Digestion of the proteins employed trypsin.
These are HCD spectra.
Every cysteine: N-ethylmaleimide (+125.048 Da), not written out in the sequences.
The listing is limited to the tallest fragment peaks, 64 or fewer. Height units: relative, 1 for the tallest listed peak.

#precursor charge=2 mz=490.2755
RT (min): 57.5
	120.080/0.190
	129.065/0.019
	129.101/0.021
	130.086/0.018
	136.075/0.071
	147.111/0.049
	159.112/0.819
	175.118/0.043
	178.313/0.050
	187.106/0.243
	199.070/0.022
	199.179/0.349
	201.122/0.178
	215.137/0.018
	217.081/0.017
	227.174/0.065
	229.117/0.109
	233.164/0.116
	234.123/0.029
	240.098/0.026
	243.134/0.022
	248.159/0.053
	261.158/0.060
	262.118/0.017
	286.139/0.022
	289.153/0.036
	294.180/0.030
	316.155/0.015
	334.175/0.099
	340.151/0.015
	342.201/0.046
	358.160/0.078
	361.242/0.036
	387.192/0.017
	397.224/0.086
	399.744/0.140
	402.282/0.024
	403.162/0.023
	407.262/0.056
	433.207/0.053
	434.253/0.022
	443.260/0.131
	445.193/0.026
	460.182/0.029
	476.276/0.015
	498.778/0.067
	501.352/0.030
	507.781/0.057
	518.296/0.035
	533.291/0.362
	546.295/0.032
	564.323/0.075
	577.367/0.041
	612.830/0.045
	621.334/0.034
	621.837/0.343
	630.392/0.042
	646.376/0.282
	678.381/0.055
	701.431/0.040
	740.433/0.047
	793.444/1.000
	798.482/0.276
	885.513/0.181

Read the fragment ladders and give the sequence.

Converting the precursor at m/z 490.2755 (2+) to neutral mass gives 978.536 Da.

Starting from water plus a proton (19.018), the y series reads from the C-terminus:
y1 147.111: +128.093 = K
y2 248.159: +101.048 = T
y3 361.242: +113.083 = L/I
y4 476.276: +115.034 = D
y5 533.291: +57.015 = G
y6 646.376: +113.085 = L/I
y7 793.444: +147.068 = F
Beyond the last y ion, up to the whole peptide (MH+): 186.10 = a gap consistent with S + V

b series, read from the N-terminus, beginning at a proton (1.007):
b(n) 187.106: +186.099 = a gap consistent with W, or S + V
b(n) 334.175: +147.069 = F

The steps fix [gap 186.099]FLGDLTK, where a mass stands for residues that they leave open. Mass does not tell L from I, so L stands for either.

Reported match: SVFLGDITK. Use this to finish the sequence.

SV accounts for the 186.099 gap (calc. 186.100).
Peptide mass: 978.539 Da (calculated).

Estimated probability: 99%
Peaks accounted for: 120.080 F immonium, 129.101 y1-H2O, 130.086 y1-NH3, 147.111 y1, 159.112 a2, 187.106 b2, 201.122 internal DI-CO, 215.137 internal IT, 229.117 internal DI, 233.164 internal FL-CO, 248.159 y2, 261.158 internal FL, 286.139 internal LGD, 334.175 b3, 361.242 y3, 397.224 y7 2+, 433.207 internal FLGD, 476.276 y4, 533.291 y5, 646.376 y6, 793.444 y7